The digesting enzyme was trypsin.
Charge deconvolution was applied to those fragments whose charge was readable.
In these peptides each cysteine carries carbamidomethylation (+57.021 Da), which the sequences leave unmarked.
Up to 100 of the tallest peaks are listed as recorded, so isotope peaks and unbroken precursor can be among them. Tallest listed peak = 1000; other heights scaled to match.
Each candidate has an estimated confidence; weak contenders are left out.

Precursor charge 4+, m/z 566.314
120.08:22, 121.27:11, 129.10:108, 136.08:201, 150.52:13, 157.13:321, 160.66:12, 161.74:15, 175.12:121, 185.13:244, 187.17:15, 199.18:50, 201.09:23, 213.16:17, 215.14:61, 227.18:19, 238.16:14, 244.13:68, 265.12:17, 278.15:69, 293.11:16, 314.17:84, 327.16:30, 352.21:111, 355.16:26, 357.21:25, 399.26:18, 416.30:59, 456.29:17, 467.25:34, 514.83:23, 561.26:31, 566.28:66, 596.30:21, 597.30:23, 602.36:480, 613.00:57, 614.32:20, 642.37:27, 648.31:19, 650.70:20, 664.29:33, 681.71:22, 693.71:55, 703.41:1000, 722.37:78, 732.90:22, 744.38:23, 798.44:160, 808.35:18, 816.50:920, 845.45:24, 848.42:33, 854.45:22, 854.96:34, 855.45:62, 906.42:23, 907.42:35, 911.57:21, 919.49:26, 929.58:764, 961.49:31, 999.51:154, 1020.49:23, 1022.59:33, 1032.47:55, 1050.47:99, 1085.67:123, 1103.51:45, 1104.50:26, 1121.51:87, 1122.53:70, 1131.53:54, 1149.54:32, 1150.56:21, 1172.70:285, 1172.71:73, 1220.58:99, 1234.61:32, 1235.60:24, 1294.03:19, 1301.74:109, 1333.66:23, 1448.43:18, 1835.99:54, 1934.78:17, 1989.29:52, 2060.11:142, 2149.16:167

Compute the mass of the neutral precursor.
That works out to 2261.227 Da: (m/z − 1.00728) × 4.

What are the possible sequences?
LAEIKNEYESGVLLTGELKR
Est. probability: 99%

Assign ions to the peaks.
y6 703.41, y7 816.50, y8 929.58, y5 602.36, a2 157.13, y11 1172.70, b2 185.13, Imm-Y 136.08, y19 2149.16, b7 798.44, y18-H2O 2060.11, y10 1085.67, y1 175.12, y6 2+ 352.21, y12 1301.74, b3 314.17, internal-SGV 244.13, y15 2+ 13C2 855.45, internal-LT 215.14, y3 416.30, y16 1835.99, internal-LL-CO 199.18, y15 2+ 13C 854.96, b11 1234.61, b8 961.49, y12-H2O 2+ 642.37, internal-SGVL 357.21, y15-H2O 2+ 845.45, internal-AE 201.09, y9 2+ 514.83, b12 1333.66, y15 2+ 854.45, y8-H2O 911.57, internal-LL 227.18, internal-EY-CO 265.12, y8-H2O 2+ 456.29, internal-VL 213.16, internal-EY 293.11